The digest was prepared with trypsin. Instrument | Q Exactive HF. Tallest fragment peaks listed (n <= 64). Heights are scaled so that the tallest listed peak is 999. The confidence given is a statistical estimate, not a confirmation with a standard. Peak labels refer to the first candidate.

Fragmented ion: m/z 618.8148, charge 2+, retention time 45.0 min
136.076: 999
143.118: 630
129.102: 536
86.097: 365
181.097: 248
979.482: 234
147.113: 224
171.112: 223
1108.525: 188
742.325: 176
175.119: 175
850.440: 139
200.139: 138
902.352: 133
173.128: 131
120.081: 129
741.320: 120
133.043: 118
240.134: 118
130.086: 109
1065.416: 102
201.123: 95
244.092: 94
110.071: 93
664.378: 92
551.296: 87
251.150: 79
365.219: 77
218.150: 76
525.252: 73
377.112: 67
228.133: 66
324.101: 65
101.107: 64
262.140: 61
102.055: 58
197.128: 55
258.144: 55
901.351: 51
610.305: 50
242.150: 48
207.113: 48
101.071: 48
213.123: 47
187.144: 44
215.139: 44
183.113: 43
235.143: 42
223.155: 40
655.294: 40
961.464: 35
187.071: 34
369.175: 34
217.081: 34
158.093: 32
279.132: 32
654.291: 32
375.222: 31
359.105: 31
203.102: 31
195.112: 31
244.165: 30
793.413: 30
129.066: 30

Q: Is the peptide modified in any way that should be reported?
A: No, there is none to report.

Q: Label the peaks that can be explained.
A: y1 at 175.12, y5 at 551.30, y6 at 664.38, y7 at 793.41, y8 at 850.44, y9 at 979.48, y10 at 1108.53, b2 at 258.14, y1-NH3 at 158.09, y9-H2O at 961.46, b2-H2O at 240.13, b3-H2O at 369.18, a1 at 101.11, precursor-NH3²⁺ at 610.31, imm. L/I at 86.10, imm. E at 102.06, imm. F at 120.08

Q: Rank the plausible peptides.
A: KEEGELSFAAR
Est. probability: 0.99
Could also be: none found